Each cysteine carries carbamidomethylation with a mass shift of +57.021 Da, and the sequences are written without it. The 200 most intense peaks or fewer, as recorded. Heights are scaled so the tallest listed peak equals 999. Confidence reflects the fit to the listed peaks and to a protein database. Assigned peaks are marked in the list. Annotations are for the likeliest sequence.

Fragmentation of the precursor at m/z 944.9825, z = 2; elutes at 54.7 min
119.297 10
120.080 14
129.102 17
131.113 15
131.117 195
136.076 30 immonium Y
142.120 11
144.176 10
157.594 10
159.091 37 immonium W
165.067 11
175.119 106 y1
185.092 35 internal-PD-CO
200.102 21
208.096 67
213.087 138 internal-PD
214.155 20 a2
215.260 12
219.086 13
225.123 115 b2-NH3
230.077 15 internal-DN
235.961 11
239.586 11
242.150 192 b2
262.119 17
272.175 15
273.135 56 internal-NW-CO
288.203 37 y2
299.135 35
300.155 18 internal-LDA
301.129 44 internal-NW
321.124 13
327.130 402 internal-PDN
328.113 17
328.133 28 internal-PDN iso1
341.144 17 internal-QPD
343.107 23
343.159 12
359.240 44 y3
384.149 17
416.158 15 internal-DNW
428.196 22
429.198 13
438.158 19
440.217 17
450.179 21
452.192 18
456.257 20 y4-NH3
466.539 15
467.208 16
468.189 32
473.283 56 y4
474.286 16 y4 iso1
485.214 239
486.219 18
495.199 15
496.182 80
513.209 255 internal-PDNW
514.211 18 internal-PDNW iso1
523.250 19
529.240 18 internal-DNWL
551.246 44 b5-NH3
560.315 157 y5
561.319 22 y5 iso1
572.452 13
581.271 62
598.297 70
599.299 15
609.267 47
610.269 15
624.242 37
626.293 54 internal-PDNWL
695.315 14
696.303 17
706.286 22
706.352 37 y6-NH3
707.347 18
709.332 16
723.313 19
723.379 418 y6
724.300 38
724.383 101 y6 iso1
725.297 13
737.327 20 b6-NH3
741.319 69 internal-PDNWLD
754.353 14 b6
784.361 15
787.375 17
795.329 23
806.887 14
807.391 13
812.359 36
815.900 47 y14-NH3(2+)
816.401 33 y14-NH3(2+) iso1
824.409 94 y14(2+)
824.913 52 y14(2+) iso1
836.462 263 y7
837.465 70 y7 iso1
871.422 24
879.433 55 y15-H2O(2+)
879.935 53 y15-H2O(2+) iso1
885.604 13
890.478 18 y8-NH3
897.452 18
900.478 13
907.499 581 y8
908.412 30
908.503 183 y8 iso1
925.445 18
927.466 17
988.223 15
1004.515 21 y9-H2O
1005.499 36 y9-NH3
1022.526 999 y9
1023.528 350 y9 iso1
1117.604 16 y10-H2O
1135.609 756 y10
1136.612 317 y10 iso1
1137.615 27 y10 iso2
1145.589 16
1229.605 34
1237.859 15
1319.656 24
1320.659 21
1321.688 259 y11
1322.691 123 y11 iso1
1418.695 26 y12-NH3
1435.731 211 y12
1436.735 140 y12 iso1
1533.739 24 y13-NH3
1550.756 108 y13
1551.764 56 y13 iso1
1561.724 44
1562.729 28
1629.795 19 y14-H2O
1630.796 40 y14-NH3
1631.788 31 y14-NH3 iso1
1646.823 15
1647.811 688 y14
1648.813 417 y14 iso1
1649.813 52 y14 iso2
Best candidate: LQPDNWLDAIYSNALR (prob. 50%); else LQPDNWIDAIYSNALR (prob. 50%)
Leucine and isoleucine cannot be told apart here.

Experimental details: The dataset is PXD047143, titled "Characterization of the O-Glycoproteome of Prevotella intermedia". Source organism: Prevotella intermedia ATCC 25611 = DSM 20706. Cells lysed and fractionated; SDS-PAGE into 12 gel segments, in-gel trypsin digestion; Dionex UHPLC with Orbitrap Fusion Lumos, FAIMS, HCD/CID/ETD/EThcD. Conditions of this sample: strain: ATCC 25611. The digesting enzyme was trypsin. Instrument: Orbitrap Fusion Lumos.